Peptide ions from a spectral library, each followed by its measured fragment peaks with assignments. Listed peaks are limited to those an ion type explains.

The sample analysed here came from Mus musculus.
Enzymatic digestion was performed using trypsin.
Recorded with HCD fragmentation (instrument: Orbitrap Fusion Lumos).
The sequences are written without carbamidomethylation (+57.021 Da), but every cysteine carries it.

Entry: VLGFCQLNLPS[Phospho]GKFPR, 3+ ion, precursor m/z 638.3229
    mass=175.119, height=6.4 "y1"
    mass=185.165, height=64.0 "a2"
    mass=213.160, height=19.3 "b2"
    mass=228.135, height=5.8 "LN internal"
    mass=270.182, height=9.2 "b3"
    mass=272.173, height=15.4 "y2"
    mass=289.097, height=20.9 "CQ internal"
    mass=365.128, height=8.2 "GFC internal"
    mass=385.721, height=12.0 "y7-H3PO4^2"
    mass=402.182, height=5.2 "CQL internal"
    mass=419.241, height=14.5 "y3"
    mass=434.710, height=5.9 "y7^2"
    mass=493.187, height=5.1 "GFCQ internal"
    mass=555.824, height=6.0 "y10-H3PO4^2"
    mass=604.356, height=6.4 "y5"
    mass=673.375, height=5.1 "y6-H3PO4"
    mass=699.870, height=21.1 "y12-H3PO4^2"
    mass=770.431, height=100.0 "y7-H3PO4"
    mass=801.914, height=32.1 "y14-H3PO4^2"
    mass=868.404, height=7.1 "y7"
    mass=883.514, height=14.2 "y8-H3PO4"
    mass=997.555, height=31.4 "y9-H3PO4"
    mass=1095.535, height=5.5 "y9"
    mass=1110.638, height=15.0 "y10-H3PO4"
    mass=1238.696, height=7.0 "y11-H3PO4"
Assignment confidence: 99%

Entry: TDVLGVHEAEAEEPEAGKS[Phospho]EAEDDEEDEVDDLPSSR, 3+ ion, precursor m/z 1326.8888
    mass=175.118, height=15.1 "y1"
    mass=199.107, height=14.4 "EP-CO internal"
    mass=227.103, height=20.1 "EP internal"
    mass=316.151, height=23.7 "b3"
    mass=446.236, height=100.0 "y4"
    mass=559.320, height=88.5 "y5"
    mass=674.345, height=27.4 "y6"
    mass=722.387, height=18.1 "b7"
    mass=789.367, height=19.5 "y7"
    mass=851.429, height=29.8 "b8"
    mass=888.447, height=22.9 "y8"
    mass=922.454, height=17.2 "b9"
    mass=1000.471, height=15.8 "y9-NH3"
    mass=1017.489, height=36.0 "y9"
    mass=1051.501, height=20.9 "b10"
    mass=1122.531, height=16.7 "b11"
    mass=1132.512, height=16.1 "y10"
    mass=1133.520, height=19.3 "y10 isotope"
    mass=1380.620, height=46.9 "b13"
    mass=1381.624, height=47.6 "b13 isotope"
    mass=1390.607, height=16.5 "y12"
    mass=1505.615, height=22.2 "y13"
    mass=1606.735, height=14.0 "b15"
Assignment confidence: 99%